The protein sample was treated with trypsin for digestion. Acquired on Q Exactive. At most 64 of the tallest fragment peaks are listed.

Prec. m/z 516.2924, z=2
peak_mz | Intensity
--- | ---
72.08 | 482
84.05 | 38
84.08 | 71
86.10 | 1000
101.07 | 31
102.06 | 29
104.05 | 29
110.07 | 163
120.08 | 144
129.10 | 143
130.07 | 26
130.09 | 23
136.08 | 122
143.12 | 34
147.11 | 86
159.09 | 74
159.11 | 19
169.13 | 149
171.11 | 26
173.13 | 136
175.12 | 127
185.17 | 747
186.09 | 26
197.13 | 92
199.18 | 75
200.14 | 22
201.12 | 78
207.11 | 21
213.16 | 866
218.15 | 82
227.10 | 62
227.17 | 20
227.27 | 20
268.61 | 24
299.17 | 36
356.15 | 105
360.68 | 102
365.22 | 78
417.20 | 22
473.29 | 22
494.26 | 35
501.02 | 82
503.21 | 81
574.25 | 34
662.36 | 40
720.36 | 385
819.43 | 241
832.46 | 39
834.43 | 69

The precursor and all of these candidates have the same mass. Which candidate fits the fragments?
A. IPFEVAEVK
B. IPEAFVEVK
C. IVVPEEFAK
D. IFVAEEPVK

(C)
Looking at matched b and y ions, we get 1 for A, 1 for B, 8 for C and 1 for D.

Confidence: firm, 99%
Identified fragments:
mz,ion
147.11,y1
218.15,y2
365.22,y3
494.26,y4
720.36,y6
360.68,y6²⁺
819.43,y7
213.16,b2
129.10,y1-H2O
130.09,y1-NH3
200.14,y2-H2O
201.12,y2-NH3
185.17,a2
169.13,VP-CO internal
197.13,VP internal
227.10,PE internal
356.15,PEE internal
503.21,PEEF internal
574.25,PEEFA internal
72.08,immonium V
84.05,immonium E-H2O
84.08,immonium K-NH3
86.10,immonium L/I
102.06,immonium E
120.08,immonium F